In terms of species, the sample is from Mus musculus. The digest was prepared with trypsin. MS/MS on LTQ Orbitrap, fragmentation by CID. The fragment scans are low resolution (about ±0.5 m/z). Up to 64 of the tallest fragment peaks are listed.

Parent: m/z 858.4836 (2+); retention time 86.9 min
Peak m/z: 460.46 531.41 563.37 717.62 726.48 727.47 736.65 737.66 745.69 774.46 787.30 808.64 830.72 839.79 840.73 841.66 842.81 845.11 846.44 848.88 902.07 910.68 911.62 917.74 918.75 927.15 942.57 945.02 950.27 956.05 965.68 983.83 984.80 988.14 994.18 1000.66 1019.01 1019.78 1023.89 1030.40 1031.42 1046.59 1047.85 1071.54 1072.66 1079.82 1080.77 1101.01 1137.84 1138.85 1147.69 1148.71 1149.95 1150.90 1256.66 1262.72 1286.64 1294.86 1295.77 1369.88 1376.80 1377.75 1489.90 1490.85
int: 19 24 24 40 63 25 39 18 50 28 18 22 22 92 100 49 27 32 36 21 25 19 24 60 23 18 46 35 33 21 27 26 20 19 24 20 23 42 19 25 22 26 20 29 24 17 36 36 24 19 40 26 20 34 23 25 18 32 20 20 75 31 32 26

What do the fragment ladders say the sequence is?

Precursor (2+) at m/z 858.4836: neutral mass 1714.953 Da.

Beginning at water plus a proton (19.018), read the y ions from the C-terminus:
y? 460.46: +441.44 = a gap, left open
y? 531.41: +70.95 = A
y? 717.62: +186.21 = W
y? 830.72: +113.10 = L/I
y? 917.74: +87.02 = S
y? 1046.59: +128.85 = E
y? 1147.69: +101.10 = T
y? 1262.72: +115.03 = D
y? 1376.80: +114.08 = N
y? 1489.90: +113.10 = L/I
Beyond the last y ion, up to the whole peptide (MH+): 226.06 = possibly E + P, or L/I + L/I

For the b series, read from the N-terminus and start from a proton (1.007):
b? 1256.66: +1255.65 = a gap, left open
b? 1369.88: +113.22 = L/I
From the last b ion to the whole peptide (MH+ - H2O): 328.07 = a gap, left open

Together the steps give <226.06>LNDTESLWAL<328.07>, with each open stretch written as its mass. Leu and Ile weigh the same, so both are written L.

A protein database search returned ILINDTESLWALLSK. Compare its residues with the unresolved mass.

The gap of 226.06 is IL, calculated 226.168.
The gap of 328.07 is LSK, calculated 328.211.
Whole peptide: calculated 1714.951 Da, measured 1714.953.

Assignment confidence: 0.99
Fragment assignments: {"460.46": "y4", "531.41": "y5", "717.62": "y6", "830.72": "y7", "917.74": "y8", "1046.59": "y9", "1147.69": "y10", "1262.72": "y11", "1376.80": "y12", "1489.90": "y13", "745.69": "y13++", "1256.66": "b11", "1369.88": "b12", "918.75": "y8 iso1", "1148.71": "y10 iso1", "1377.75": "y12 iso1", "1490.85": "y13 iso1"}